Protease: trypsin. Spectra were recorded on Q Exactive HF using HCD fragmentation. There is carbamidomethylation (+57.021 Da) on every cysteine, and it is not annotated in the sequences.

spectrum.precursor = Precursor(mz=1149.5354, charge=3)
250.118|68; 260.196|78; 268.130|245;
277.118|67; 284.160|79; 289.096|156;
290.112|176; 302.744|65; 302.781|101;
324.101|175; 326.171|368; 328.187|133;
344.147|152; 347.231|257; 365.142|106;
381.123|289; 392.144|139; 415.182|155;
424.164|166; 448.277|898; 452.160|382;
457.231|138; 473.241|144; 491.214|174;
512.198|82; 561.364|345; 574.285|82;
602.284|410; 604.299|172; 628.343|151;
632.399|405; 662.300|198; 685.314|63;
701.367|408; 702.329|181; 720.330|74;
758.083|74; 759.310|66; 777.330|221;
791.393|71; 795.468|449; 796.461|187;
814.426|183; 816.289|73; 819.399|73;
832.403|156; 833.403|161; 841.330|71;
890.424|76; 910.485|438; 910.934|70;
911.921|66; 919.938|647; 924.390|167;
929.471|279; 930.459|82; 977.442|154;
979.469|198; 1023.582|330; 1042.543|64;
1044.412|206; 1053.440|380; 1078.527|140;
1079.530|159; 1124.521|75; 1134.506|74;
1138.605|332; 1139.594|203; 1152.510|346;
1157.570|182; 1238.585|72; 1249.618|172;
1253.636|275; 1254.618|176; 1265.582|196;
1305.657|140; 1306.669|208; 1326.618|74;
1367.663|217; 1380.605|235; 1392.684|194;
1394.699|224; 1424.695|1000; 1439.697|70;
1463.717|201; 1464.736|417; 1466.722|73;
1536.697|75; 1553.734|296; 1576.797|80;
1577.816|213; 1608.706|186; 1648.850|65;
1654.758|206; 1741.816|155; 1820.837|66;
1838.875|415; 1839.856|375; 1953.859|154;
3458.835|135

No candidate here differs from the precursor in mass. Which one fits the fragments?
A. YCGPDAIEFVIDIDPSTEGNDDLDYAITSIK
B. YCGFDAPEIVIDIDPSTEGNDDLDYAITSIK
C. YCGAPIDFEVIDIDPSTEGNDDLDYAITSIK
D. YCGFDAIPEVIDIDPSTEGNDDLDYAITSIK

Candidate C.

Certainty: secure
Interpreted peaks:
ion	m/z
y2	260.196
internal FE	277.118
internal CGA	289.096
b2	324.101
internal PID	326.171
internal VID	328.187
internal DID	344.147
y3	347.231
b3	381.123
internal DFE	392.144
internal PSTE	415.182
a4	424.164
y4	448.277
b4	452.160
internal EVID	457.231
internal PIDF	473.241
internal DFEV	491.214
y5	561.364
internal PIDFE	602.284
y6	632.399
b6	662.300
b7-H2O	759.310
b7	777.330
y7	795.468
y8	910.485
y17-H2O++	910.934
y17++	919.938
b8	924.390
y18++	977.442
y9	1023.582
b9	1053.440
b10-H2O	1134.506
y10	1138.605
b10	1152.510
y11	1253.636
b11	1265.582
y24-H2O++	1326.618
y12	1367.663
b12	1380.605
y13	1424.695
y14-NH3	1536.697
y14	1553.734
b14	1608.706
y15	1654.758
y16	1741.816
y17-H2O	1820.837
y17	1838.875
y18	1953.859
Further peaks fit a co-eluting peptide: STLTDMAIASGGIVFGDDADLVK, charge 2, m/z 1148.57; its peaks: y8 832.403, b8 833.403, y9 979.469, b15 1464.736